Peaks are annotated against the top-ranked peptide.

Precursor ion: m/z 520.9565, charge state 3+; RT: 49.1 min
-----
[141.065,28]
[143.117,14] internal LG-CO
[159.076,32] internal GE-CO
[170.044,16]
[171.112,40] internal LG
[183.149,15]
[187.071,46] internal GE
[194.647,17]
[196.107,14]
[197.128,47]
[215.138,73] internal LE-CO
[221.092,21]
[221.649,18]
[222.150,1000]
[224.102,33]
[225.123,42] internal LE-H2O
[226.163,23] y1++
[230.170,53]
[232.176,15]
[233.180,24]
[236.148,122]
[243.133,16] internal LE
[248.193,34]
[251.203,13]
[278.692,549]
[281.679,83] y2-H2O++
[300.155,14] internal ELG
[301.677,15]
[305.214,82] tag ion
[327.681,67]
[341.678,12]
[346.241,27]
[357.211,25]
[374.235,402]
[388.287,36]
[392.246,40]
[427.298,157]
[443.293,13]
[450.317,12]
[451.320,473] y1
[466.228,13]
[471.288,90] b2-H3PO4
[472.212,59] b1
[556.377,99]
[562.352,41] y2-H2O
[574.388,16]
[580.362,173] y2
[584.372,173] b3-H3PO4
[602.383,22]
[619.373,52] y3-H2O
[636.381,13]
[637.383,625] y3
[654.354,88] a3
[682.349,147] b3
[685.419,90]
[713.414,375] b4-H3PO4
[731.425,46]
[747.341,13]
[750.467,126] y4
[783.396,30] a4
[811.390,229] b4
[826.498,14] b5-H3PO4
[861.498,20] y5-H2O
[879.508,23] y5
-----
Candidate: (+304.21)-S(+79.97)PLELGEK(+304.21) (confidence 0.99)
Elemental formula: C54[13C]14H116N11[15N]4O23P; Cleavages seen: 6 of 7; Precursor neutral mass: 1559.848 Da; Order taken from the database: P2-L3

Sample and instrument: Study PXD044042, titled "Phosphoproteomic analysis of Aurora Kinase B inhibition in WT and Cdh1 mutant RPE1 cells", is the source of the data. This sample is of Homo sapiens origin. Sample conditions: strain: RPE1; material: cells; tmt mix: wild type and Cdh1 mutant, barasertib and untreated. The peptides result from digestion with trypsin. Instrument: Orbitrap Eclipse; fragmentation: HCD.